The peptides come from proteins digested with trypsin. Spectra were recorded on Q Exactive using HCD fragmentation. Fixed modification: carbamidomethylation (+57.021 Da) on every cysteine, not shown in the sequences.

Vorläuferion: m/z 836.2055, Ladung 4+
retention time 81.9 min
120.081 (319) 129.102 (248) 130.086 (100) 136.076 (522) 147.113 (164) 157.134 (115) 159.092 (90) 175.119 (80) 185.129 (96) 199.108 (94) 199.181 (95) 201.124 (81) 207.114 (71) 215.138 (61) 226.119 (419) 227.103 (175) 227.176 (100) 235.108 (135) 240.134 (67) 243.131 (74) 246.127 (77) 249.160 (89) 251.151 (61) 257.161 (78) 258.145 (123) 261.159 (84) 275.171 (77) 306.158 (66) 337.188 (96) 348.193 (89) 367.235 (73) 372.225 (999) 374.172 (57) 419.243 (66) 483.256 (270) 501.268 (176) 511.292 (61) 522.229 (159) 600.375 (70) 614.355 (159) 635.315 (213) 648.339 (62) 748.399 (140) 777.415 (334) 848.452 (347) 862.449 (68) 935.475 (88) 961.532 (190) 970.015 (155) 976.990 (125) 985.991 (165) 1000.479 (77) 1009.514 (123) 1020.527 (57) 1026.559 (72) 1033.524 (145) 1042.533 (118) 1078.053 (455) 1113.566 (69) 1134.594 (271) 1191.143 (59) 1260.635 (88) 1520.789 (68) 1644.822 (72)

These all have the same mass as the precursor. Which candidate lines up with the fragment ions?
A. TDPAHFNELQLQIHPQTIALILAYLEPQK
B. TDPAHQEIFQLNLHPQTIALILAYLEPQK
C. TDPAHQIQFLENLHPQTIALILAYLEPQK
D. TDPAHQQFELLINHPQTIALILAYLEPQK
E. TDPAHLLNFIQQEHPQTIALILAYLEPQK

TDPAHLLNFIQQEHPQTIALILAYLEPQK, labeled E. The b and y ion matches total 16 for A, 16 for B, 16 for C, 16 for D and 20 for E.

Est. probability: 99%
Annotation:
120.08 → imm. F
129.10 → y1-H2O
130.09 → y1-NH3
136.08 → imm. Y
147.11 → y1
157.13 → int IA-CO
185.13 → int IA
199.11 → int EP-CO
199.18 → int LL-CO
207.11 → int AY-CO
215.14 → int TI
226.12 → int PQ
227.10 → int EP
227.18 → int LL
235.11 → int AY
251.15 → int HL
257.16 → y2-H2O
258.15 → y2-NH3
261.16 → int FI
275.17 → y2
306.16 → int PAH
348.19 → int LAY
372.23 → y3
419.24 → int PAHL
483.26 → y4-H2O
501.27 → y4
511.29 → int PQTIA
522.23 → b5
614.36 → y5
635.32 → b6
748.40 → b7
777.42 → y6
848.45 → y7
862.45 → b8
935.48 → b16 2+
961.53 → y8
976.99 → b17-H2O 2+
985.99 → b17 2+
1009.51 → b9
1033.52 → b18-H2O 2+
1042.53 → b18 2+
1078.05 → b19 2+
1134.59 → b20 2+
1191.14 → b21 2+
1644.82 → b14